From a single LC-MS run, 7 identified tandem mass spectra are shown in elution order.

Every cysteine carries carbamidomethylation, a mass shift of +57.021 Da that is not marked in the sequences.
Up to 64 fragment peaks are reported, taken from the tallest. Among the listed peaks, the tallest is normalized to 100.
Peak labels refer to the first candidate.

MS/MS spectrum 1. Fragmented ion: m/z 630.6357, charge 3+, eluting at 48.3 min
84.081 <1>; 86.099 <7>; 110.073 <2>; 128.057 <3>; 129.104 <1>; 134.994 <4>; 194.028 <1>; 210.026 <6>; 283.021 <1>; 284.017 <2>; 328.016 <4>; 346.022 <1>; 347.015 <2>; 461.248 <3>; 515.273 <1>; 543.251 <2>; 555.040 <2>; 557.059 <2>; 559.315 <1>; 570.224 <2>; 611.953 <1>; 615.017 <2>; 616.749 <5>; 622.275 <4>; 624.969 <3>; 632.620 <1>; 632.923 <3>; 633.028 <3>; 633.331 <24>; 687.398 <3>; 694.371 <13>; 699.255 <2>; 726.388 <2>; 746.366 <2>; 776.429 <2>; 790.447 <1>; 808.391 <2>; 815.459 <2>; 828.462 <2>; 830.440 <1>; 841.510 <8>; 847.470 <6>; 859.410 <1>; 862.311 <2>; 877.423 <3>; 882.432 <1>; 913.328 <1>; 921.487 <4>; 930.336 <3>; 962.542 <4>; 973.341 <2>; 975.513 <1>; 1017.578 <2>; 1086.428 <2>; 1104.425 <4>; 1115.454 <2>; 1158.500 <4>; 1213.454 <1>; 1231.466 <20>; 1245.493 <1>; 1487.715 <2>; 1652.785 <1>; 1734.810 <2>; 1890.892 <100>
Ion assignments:
m/z 776.43: y7
m/z 847.47: y8
m/z 1017.58: y10
m/z 570.22: b5
m/z 699.26: b6
m/z 930.34: b9
m/z 830.44: y8-NH3
m/z 1734.81: y17-H2O
m/z 624.97: prec-NH3^3+
m/z 84.08: imm K-NH3
m/z 86.10: imm L/I
m/z 110.07: imm H
ID: HTSEDESSGLADKALMAK
Certainty: highly likely, 90%
Also possible: nothing close
PTMs: none | Precursor error: +0.9 ppm | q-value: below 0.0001 | Observed mass: 1888.885 Da

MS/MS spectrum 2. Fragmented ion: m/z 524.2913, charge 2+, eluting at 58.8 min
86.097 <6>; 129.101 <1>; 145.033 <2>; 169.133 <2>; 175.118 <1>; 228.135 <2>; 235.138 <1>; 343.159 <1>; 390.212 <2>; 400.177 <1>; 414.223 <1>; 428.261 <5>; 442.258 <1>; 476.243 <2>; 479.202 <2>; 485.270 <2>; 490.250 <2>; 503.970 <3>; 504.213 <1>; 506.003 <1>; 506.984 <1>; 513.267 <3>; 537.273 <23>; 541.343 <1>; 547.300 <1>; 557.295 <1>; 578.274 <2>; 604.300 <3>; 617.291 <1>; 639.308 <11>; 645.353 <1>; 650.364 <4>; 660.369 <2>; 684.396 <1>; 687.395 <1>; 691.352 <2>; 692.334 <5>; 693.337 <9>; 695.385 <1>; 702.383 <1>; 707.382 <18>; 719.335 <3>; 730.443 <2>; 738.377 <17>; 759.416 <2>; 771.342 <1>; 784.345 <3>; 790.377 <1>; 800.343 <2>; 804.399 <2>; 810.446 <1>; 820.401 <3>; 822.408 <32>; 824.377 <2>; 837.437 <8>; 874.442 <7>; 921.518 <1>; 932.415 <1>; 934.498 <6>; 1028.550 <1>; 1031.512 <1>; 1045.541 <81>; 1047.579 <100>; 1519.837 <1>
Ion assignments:
m/z 175.12: y1
m/z 476.24: y4
m/z 639.31: y5
m/z 738.38: y6
m/z 837.44: y7
m/z 934.50: y8
m/z 1047.58: prec
m/z 86.10: imm L/I
ID: LPVVYSVDR
Certainty: highly likely, 90%
Also possible: nothing close
PTMs: none | Precursor error: -7.6 ppm | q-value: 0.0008 | Observed mass: 1046.568 Da
Likely also present: AGVDGIFTNR (2+, m/z 525.27): b3 228.14, b4 343.16, b6 513.27, y4 537.27, y5 650.36, y6 707.38, y7 822.41

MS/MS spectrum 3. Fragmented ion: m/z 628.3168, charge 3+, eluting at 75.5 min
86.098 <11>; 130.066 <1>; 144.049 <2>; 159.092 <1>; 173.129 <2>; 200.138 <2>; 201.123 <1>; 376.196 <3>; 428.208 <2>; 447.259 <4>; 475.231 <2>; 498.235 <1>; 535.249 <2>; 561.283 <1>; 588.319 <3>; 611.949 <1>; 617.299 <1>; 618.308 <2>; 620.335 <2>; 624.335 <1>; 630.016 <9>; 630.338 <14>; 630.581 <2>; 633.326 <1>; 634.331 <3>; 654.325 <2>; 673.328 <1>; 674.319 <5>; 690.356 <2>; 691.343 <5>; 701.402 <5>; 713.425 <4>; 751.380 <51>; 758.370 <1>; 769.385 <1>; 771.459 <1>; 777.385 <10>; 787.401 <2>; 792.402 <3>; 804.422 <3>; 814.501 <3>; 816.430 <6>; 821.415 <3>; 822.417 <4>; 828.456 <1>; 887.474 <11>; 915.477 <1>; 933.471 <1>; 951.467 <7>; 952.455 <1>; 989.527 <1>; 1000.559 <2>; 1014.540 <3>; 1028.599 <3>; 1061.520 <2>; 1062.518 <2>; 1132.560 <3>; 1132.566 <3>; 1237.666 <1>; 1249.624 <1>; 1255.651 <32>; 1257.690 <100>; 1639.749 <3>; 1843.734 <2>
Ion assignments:
m/z 498.24: y4
m/z 654.33: y6
m/z 751.38: y7
m/z 376.20: y7^2+
m/z 822.42: y8
m/z 951.47: y9
m/z 1249.62: y12
m/z 201.12: b2
m/z 535.25: b5
m/z 634.33: b6
m/z 691.34: b7
m/z 804.42: b8
m/z 1061.52: b10
m/z 1132.57: b11
m/z 617.30: b6-NH3
m/z 673.33: b7-H2O
m/z 674.32: b7-NH3
m/z 787.40: b8-NH3
m/z 173.13: a2
m/z 86.10: imm L/I
ID: SLGNYVGIQEAPGVMYGK
Certainty: almost certain, 99%
Also possible: nothing close
PTMs: none | Precursor error: -0.5 ppm | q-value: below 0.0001 | Observed mass: 1881.929 Da

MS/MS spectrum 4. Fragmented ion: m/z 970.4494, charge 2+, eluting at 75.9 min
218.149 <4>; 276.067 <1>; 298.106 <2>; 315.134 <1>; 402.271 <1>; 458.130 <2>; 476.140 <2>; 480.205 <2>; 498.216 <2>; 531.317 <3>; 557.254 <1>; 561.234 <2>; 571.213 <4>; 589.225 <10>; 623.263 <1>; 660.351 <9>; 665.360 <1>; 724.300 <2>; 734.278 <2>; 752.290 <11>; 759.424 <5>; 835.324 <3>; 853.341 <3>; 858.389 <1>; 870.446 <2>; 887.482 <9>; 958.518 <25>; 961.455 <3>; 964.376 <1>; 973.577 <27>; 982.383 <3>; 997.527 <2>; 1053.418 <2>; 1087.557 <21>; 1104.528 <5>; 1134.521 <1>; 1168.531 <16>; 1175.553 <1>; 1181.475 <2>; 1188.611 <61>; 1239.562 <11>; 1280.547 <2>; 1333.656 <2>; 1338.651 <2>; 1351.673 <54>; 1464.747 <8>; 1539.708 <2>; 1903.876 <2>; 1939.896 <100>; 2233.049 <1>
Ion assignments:
m/z 218.15: y2
m/z 402.27: y4
m/z 531.32: y5
m/z 660.35: y6
m/z 759.42: y7
m/z 887.48: y8
m/z 958.52: y9
m/z 1087.56: y10
m/z 1188.61: y11
m/z 1351.67: y12
m/z 1464.75: y13
m/z 476.14: b4
m/z 589.23: b5
m/z 752.29: b6
m/z 853.34: b7
m/z 982.38: b8
m/z 1053.42: b9
m/z 1181.48: b10
m/z 1280.55: b11
m/z 870.45: y8-NH3
m/z 1333.66: y12-H2O
m/z 298.11: b3-H2O
m/z 458.13: b4-H2O
m/z 571.21: b5-H2O
m/z 734.28: b6-H2O
m/z 835.32: b7-H2O
m/z 964.38: b8-H2O
m/z 561.23: a5
m/z 724.30: a6
m/z 961.46: prec-H2O^2+
m/z 1939.90: prec
m/z 276.07: internal DC
ID: EADCLYTEAQVEEAIAK
Certainty: almost certain, 99%
Also possible: nothing close
PTMs: only the fixed ones | Precursor error: -2.0 ppm | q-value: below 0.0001 | Observed mass: 1938.884 Da

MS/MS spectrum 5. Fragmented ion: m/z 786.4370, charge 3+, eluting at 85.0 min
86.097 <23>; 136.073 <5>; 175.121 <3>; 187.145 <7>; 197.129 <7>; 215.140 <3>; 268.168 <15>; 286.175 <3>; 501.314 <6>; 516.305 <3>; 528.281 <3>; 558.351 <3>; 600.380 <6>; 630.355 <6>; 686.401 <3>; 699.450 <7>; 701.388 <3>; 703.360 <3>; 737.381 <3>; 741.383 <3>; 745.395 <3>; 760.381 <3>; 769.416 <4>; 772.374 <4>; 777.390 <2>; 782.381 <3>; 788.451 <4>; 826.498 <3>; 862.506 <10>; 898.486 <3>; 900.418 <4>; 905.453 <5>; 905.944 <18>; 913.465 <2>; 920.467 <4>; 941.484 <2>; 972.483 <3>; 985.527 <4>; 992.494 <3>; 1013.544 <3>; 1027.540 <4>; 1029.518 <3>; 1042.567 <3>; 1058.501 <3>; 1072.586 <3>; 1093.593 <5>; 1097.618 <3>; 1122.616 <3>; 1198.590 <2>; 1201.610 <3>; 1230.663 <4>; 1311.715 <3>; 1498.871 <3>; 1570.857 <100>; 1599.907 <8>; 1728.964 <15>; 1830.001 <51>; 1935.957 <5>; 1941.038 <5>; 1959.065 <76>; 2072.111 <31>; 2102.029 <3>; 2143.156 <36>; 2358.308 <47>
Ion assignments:
m/z 175.12: y1
m/z 558.35: y4
m/z 1498.87: y13
m/z 1599.91: y14
m/z 1728.96: y15
m/z 1830.00: y16
m/z 1959.07: y17
m/z 2072.11: y18
m/z 2143.16: y19
m/z 1122.62: y20^2+
m/z 215.14: b2
m/z 286.18: b3
m/z 1097.62: y9-NH3
m/z 1311.72: y11-NH3
m/z 1941.04: y17-H2O
m/z 197.13: b2-H2O
m/z 268.17: b3-H2O
m/z 187.15: a2
m/z 86.10: imm L/I
ID: LTALETETGLTIAEIKDINRR
Certainty: almost certain, 99%
Also possible: nothing close
PTMs: none | Precursor error: -3.0 ppm | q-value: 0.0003 | Observed mass: 2356.289 Da

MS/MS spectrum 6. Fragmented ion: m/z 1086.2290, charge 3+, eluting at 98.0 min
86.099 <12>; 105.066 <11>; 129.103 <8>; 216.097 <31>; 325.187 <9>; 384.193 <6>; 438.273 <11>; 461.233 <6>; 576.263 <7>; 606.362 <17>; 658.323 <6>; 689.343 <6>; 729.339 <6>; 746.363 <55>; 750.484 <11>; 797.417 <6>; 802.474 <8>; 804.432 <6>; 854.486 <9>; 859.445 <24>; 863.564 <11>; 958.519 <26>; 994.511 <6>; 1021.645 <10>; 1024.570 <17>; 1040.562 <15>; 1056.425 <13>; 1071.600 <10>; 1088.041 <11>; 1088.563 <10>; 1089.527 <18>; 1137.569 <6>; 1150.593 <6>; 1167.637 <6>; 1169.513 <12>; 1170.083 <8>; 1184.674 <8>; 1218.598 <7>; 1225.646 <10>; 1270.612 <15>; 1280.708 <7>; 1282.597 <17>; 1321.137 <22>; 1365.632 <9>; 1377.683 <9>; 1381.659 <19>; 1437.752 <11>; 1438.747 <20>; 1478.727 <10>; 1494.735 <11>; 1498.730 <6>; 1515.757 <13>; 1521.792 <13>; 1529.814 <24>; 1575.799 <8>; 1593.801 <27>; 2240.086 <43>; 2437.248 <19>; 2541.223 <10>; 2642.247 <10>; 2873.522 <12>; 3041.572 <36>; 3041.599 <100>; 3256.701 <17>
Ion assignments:
m/z 461.23: y4
m/z 576.26: y5
m/z 689.34: y6
m/z 746.36: y7
m/z 859.45: y8
m/z 958.52: y9
m/z 1071.60: y10
m/z 1184.67: y11
m/z 1515.76: y14
m/z 2240.09: y20
m/z 1170.08: y21^2+
m/z 1218.60: y22^2+
m/z 2873.52: y26
m/z 3041.57: y28
m/z 216.10: b2
m/z 384.19: b4
m/z 729.34: y7-NH3
m/z 1167.64: y11-NH3
m/z 1498.73: y14-NH3
m/z 804.43: b8-NH3
m/z 1575.80: b29-NH3^2+
m/z 325.19: internal PLN
m/z 606.36: internal PAPLNL
m/z 86.10: imm L/I
ID: SQPAPLNLPVPPHTYETDDLIVIGLDKENA
Certainty: highly likely, 90%
Also possible: nothing close
PTMs: none | Precursor error: -0.4 ppm | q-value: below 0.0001 | Observed mass: 3255.665 Da

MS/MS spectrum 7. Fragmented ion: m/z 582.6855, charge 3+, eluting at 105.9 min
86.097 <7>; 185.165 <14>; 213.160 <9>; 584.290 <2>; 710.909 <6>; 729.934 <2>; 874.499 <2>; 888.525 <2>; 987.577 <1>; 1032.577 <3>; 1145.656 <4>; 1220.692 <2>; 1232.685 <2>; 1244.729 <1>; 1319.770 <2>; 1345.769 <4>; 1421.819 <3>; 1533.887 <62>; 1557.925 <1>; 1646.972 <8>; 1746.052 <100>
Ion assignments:
m/z 1220.69: y11
m/z 710.91: y13^2+
m/z 1533.89: y14
m/z 1646.97: y15
m/z 213.16: b2
m/z 1557.93: b14
m/z 185.17: a2
m/z 1746.05: prec
m/z 86.10: imm L/I
ID: VLITVSAVKKFEELLG
Certainty: highly likely, 90%
Also possible: nothing close
PTMs: none | Precursor error: +0.5 ppm | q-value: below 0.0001 | Observed mass: 1745.035 Da

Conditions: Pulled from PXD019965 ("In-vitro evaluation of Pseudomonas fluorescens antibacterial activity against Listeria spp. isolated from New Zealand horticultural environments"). Sample source (organism): Pseudomonas fluorescens. Pseudomonas fluorescens isolates from an apple packhouse that inhibit Listeria on solid media were profiled by whole-cell lysate proteomics to compare secretion system proteins, especially the type VI secretion system, among strains. Four strains were analysed. The sample: material: cells; medium: BHI broth; time: 24 h growth; extract: whole-cell lysate, tryptic digest. Peptides were generated by digestion with trypsin. Run on TripleTOF 6600.